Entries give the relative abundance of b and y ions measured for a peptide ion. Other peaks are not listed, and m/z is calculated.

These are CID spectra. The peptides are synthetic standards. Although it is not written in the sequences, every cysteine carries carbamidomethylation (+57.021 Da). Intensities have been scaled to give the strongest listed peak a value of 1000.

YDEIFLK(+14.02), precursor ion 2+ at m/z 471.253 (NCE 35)
161.128 / 70 "y1";
274.213 / 80 "y2";
279.098 / 440 "b2";
332.207 / 10 "y5²⁺";
389.721 / 20 "y6²⁺";
408.140 / 210 "b3";
421.281 / 390 "y3";
521.224 / 90 "b4";
534.365 / 310 "y4";
663.408 / 1000 "y5";
668.293 / 30 "b5";
778.435 / 290 "y6";
781.377 / 80 "b6"

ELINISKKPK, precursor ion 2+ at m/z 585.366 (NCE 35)
243.134 / 380 "b2";
244.166 / 210 "y2";
356.218 / 300 "b3";
372.261 / 120 "y3";
407.761 / 270 "y7²⁺";
464.303 / 780 "y8²⁺";
470.261 / 20 "b4";
500.355 / 20 "y4";
512.313 / 20 "b9²⁺";
520.845 / 280 "y9²⁺";
700.472 / 30 "y6";
798.472 / 70 "b7";
814.515 / 1000 "y7";
926.567 / 100 "b8";
927.599 / 300 "y8";
1023.620 / 50 "b9";
1040.683 / 10 "y9"

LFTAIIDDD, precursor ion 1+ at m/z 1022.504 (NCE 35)
362.207 / 20 "b3";
433.245 / 180 "b4";
477.183 / 30 "y4";
546.329 / 640 "b5";
590.267 / 120 "y5";
659.413 / 570 "b6";
661.304 / 170 "y6";
762.352 / 180 "y7";
774.440 / 430 "b7";
889.467 / 1000 "b8";
909.420 / 30 "y8"

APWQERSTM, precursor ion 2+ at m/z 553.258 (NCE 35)
169.097 / 30 "b2";
251.106 / 50 "y2";
312.145 / 20 "y5²⁺";
338.138 / 10 "y3";
355.176 / 90 "b3";
376.174 / 10 "y6²⁺";
384.693 / 30 "b6²⁺";
428.209 / 30 "b7²⁺";
469.213 / 570 "y7²⁺";
478.733 / 310 "b8²⁺";
483.235 / 80 "b4";
494.239 / 100 "y4";
517.740 / 1000 "y8²⁺";
612.278 / 50 "b5";
623.282 / 240 "y5";
751.340 / 260 "y6";
768.379 / 50 "b6";
855.411 / 50 "b7";
937.420 / 280 "y7";
956.458 / 90 "b8"

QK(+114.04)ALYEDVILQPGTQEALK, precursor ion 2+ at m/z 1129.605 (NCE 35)
442.241 / 10 "b3";
460.277 / 10 "y4";
588.335 / 10 "y5";
746.404 / 20 "y7";
843.457 / 1000 "y8";
847.431 / 10 "b6";
944.507 / 30 "y17²⁺";
971.516 / 170 "y9";
1056.552 / 20 "b18²⁺";
1061.526 / 30 "b8";
1084.600 / 240 "y10";
1174.610 / 40 "b9";
1197.684 / 160 "y11";
1287.694 / 90 "b10";
1296.752 / 70 "y12";
1411.779 / 60 "y13";
1415.753 / 170 "b11";
1540.822 / 50 "y14";
1703.885 / 50 "y15";
1816.969 / 20 "y16";
1888.006 / 30 "y17"

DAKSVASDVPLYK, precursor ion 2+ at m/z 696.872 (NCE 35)
310.176 / 80 "y2";
315.166 / 90 "b3";
402.198 / 140 "b4";
423.260 / 20 "y3";
485.746 / 20 "b10²⁺";
501.267 / 230 "b5";
520.313 / 640 "y4";
572.304 / 170 "b6";
603.840 / 590 "y11²⁺";
619.381 / 510 "y5";
623.819 / 20 "b12²⁺";
639.359 / 730 "y12²⁺";
659.336 / 70 "b7";
734.408 / 120 "y6";
774.363 / 320 "b8";
821.440 / 490 "y7";
873.431 / 310 "b9";
892.477 / 1000 "y8";
991.546 / 470 "y9";
1078.578 / 920 "y10";
1083.568 / 110 "b11";
1246.631 / 100 "b12"

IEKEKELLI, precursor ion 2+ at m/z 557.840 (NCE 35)
243.134 / 300 "b2";
245.186 / 180 "y2";
314.687 / 20 "b5²⁺";
358.270 / 20 "y3";
371.229 / 110 "b3";
372.729 / 10 "y6²⁺";
379.208 / 10 "b6²⁺";
435.750 / 60 "b7²⁺";
436.776 / 720 "y7²⁺";
487.313 / 70 "y4";
492.292 / 1000 "b8²⁺";
500.271 / 250 "b4";
501.298 / 510 "y8²⁺";
615.408 / 150 "y5";
628.366 / 80 "b5";
744.450 / 300 "y6";
757.409 / 40 "b6";
870.493 / 380 "b7";
872.545 / 500 "y7";
983.577 / 200 "b8";
1001.588 / 40 "y8"

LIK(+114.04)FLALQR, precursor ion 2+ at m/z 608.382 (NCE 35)
175.119 / 10 "y1";
227.175 / 50 "b2";
244.153 / 20 "y4²⁺";
303.178 / 100 "y2";
374.229 / 30 "y6²⁺";
416.262 / 150 "y3";
469.313 / 390 "b3";
487.299 / 1000 "y4";
495.298 / 830 "y7²⁺";
521.326 / 20 "b8²⁺";
551.840 / 530 "y8²⁺";
600.383 / 360 "y5";
616.382 / 100 "b4";
729.466 / 150 "b5";
747.451 / 490 "y6";
800.503 / 70 "b6";
913.587 / 90 "b7";
989.589 / 160 "y7";
1041.646 / 60 "b8"

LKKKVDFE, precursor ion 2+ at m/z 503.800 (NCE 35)
148.060 / 30 "y1";
242.186 / 180 "b2";
295.129 / 300 "y2";
356.739 / 70 "b6²⁺";
370.281 / 70 "b3";
383.211 / 10 "y6²⁺";
410.156 / 40 "y3";
430.274 / 600 "b7²⁺";
447.258 / 310 "y7²⁺";
498.376 / 30 "b4";
597.445 / 90 "b5";
637.319 / 210 "y5";
712.472 / 360 "b6";
765.414 / 1000 "y6";
859.540 / 90 "b7";
893.509 / 30 "y7"